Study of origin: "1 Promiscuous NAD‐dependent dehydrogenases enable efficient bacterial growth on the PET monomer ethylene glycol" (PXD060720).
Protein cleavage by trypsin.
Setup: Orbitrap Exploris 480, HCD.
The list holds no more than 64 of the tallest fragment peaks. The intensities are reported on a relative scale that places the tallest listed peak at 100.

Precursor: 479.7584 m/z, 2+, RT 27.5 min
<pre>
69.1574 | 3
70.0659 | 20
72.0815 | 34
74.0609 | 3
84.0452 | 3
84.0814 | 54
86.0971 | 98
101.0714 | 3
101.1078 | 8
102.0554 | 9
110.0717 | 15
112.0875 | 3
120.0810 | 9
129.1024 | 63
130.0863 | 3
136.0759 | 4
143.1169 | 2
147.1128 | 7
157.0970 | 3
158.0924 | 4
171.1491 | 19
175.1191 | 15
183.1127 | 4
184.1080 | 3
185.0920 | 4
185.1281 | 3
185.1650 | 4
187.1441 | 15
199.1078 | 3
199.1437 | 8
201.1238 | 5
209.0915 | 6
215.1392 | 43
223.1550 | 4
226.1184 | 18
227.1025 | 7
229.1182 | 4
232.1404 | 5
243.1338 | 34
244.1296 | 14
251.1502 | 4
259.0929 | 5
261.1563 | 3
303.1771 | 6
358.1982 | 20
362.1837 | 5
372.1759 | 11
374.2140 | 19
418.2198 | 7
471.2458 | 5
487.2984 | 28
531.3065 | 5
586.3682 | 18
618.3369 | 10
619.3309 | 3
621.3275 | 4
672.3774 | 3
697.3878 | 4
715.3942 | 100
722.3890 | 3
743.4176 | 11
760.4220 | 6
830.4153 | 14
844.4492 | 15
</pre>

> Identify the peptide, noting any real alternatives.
{"KDPSLGWR": 0.99}

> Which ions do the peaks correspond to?
175.1191 → y1
418.2198 → y3
531.3065 → y4
618.3369 → y5
715.3942 → y6
358.1982 → y6²⁺
830.4153 → y7
244.1296 → b2
158.0924 → y1-NH3
226.1184 → b2-H2O
227.1025 → b2-NH3
101.1078 → a1
471.2458 → precursor-NH3²⁺
157.0970 → int. PS-CO
183.1127 → int. SL-H2O
185.0920 → int. PS
201.1238 → int. SL
70.0659 → imm P
84.0814 → imm K-NH3
86.0971 → imm L/I
112.0875 → imm R-NH3

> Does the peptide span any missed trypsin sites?
Missed cleavage count: 1; located after K1.

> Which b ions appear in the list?
b2.

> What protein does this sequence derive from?
Carbohydrate ABC transporter substrate-binding protein, CUT1 family (Pden_4387, A1BAA7), residues 252 to 259.

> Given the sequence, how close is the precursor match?
Theoretical m/z = 479.7589, thus error = -1.0 ppm.